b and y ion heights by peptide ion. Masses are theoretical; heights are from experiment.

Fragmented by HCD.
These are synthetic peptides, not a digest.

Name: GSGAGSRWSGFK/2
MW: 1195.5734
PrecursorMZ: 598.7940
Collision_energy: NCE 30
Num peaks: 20
145.06 10 b(2)
147.11 100 y(1)
202.08 9 b(3)
273.12 6 b(4)
294.18 22 y(2)
351.20 25 y(3)
438.23 8 y(4)
462.74 19 y(8)++
498.26 27 y(9)++
526.77 68 y(10)++
570.28 48 y(11)++
573.27 10 b(7)
624.31 9 y(5)
846.39 20 b(9)
867.45 21 y(7)
903.41 50 b(10)
924.47 64 y(8)
995.51 8 y(9)
1050.48 96 b(11)
1052.53 28 y(10)

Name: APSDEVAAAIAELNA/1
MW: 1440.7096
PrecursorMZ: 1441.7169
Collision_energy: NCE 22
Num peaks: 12
599.27 8 b(6)
670.30 17 b(7)
701.38 3 y(7)
741.34 30 b(8)
772.42 8 y(8)
812.38 46 b(9)
843.46 10 y(9)
925.46 100 b(10)
996.50 54 b(11)
1125.54 76 b(12)
1238.63 98 b(13)
1352.67 44 b(14)

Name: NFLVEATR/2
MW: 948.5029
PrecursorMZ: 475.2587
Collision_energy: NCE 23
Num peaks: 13
175.12 3 y(1)
262.12 44 b(2)
276.17 2 y(2)
288.16 1 y(5)++
344.70 3 y(6)++
347.20 9 y(3)
375.20 42 b(3)
418.24 6 y(7)++
474.27 7 b(4)
476.25 40 y(4)
575.31 79 y(5)
688.40 100 y(6)
835.47 2 y(7)

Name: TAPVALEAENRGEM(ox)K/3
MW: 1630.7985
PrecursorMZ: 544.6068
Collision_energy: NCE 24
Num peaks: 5
173.09 25 b(2)
596.78 7 y(10)++
632.30 39 y(11)++
681.84 11 y(12)++
730.36 100 y(13)++